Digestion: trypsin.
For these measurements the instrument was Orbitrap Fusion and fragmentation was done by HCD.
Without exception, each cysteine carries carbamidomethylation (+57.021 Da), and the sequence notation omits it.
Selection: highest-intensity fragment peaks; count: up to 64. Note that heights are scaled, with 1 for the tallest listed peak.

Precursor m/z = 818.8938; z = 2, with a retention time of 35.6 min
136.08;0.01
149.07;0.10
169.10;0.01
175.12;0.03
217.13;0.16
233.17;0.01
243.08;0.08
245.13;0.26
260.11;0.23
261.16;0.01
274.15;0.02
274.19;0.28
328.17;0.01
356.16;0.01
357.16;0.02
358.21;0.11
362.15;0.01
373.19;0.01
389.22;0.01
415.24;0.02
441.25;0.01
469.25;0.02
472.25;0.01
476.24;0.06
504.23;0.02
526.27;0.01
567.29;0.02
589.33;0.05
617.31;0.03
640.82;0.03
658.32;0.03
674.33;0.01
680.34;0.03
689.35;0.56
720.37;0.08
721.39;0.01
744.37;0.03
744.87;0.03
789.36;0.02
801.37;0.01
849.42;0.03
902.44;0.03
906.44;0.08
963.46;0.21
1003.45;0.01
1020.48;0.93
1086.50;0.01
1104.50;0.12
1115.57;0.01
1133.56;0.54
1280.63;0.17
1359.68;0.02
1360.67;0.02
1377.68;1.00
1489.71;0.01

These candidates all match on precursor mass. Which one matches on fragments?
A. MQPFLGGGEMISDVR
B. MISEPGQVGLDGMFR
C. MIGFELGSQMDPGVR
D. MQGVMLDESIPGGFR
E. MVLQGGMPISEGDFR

Option A.

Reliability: very strong
Ions assigned: 175.12: y1 +R; 274.19: y2 +V; 389.22: y3 +D; 476.24: y4 +S; 589.33: y5 +I; 720.37: y6 +M; 849.42: y7 +E; 906.44: y8 +G; 963.46: y9 +G; 1020.48: y10 +G; 1133.56: y11 +L; 567.29: y11^2; 1280.63: y12 +F; 640.82: y12^2; 1377.68: y13 +P; 689.35: y13^2; 260.11: b2 +MQ; 357.16: b3 +P; 504.23: b4 +F; 617.31: b5 +L; 674.33: b6 +G; 1003.45: y10-NH3; 1115.57: y11-H2O; 1359.68: y13-H2O; 680.34: y13-H2O^2; 744.37: y14-H2O^2; 243.08: b2-NH3; 217.13: internal PF-CO; 233.17: internal FL-CO; 245.13: internal PF; 261.16: internal FL; 358.21: internal PFL; 373.19: internal QPF; 415.24: internal PFLG; 472.25: internal PFLGG; 744.87: y14-H2O^2 M+1